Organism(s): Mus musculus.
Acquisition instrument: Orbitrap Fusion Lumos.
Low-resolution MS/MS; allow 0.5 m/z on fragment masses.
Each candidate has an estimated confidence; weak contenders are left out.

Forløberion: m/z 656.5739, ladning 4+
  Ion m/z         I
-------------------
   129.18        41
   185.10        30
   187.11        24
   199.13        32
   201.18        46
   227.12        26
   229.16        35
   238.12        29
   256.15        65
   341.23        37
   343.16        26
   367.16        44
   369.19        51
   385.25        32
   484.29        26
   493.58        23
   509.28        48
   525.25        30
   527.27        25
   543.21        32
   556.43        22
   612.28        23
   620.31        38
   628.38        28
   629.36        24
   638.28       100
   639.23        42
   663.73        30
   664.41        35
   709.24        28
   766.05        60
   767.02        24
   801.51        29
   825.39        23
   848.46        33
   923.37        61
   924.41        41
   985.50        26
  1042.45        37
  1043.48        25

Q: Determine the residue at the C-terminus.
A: Arginine, symbol R.

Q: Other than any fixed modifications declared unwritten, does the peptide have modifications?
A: Yes, the following: phosphorylation on S3.

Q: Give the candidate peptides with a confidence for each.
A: KGS[Phospho]LQDVDVAGFGNLGHSASFLAPR, 0.98

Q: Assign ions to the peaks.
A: 343.16 y3 | 493.58 y9^2 | 527.27 b11-H3PO4^2 | 663.73 y13^2 | 709.24 b6 | 766.05 y15^2 | 801.51 y16^2 | 825.39 b8-H3PO4 | 848.46 y8 | 923.37 b8 | 924.41 b8 13C | 985.50 y9 | 1042.45 y10 | 1043.48 y10 13C

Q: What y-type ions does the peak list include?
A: y3, y8, y9, y10, y13, y15 and y16.

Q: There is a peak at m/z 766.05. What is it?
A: At m/z 766.05: y15^2, corresponding to the last 15 residues (GFGNLGHSASFLAPR), charge 2+.

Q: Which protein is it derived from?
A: Pleckstrin homology-like domain family B member 2 (Phldb2, Q8K1N2), residues 508 to 532.

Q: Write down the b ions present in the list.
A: b6 and b8.